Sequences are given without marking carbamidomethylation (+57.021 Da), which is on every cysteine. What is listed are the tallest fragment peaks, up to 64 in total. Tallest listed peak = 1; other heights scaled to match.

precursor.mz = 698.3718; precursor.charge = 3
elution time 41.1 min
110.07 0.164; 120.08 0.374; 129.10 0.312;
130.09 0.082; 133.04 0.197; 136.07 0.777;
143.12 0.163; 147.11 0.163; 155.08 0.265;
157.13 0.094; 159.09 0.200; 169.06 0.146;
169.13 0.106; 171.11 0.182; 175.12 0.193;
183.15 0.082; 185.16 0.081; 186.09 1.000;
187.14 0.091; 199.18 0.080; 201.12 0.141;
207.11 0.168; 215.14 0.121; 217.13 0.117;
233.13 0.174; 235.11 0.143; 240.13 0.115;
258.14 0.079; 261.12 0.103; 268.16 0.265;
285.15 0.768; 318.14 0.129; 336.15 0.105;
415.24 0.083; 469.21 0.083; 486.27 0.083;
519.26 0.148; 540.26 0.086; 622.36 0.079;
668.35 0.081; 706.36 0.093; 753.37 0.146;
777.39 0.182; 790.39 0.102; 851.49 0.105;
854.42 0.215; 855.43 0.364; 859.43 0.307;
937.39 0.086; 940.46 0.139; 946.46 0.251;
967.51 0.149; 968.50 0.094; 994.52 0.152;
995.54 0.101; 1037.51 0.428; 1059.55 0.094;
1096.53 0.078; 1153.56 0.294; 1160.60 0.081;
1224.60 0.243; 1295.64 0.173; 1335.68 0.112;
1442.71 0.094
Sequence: GQVVPGLFAAGEITGGVHGGNR - 99%
Chemical formula: C91H145N29O28
Explained intensity: 40%
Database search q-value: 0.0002
Peak annotations: {"immonium H": 110.07, "immonium F": 120.08, "b2-NH3": 169.06, "y1": 175.12, "b2": 186.09, "internal PGL": 268.16, "b3": 285.15, "internal PGLFA": 486.27, "y5": 540.26, "y8": 753.37, "y9": 854.42, "y18 2+": 855.43, "y10": 967.51, "y12": 1153.56, "y13": 1224.60, "y14": 1295.64, "y15": 1442.71}
Looks chimeric with: AYTLSPDVLEMR (2+, m/z 697.85): b2 235.11, b3 336.15, y7 859.43, y8 946.46, y9 1059.55, y10 1160.60

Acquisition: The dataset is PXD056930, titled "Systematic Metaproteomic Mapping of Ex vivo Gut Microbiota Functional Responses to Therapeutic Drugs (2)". Sample details: organism: human gut metagenome; material: feces (ex vivo cultured gut microbiota). Proteolytic enzyme: trypsin. MS2 spectra: HCD, acquired on Orbitrap Exploris 480.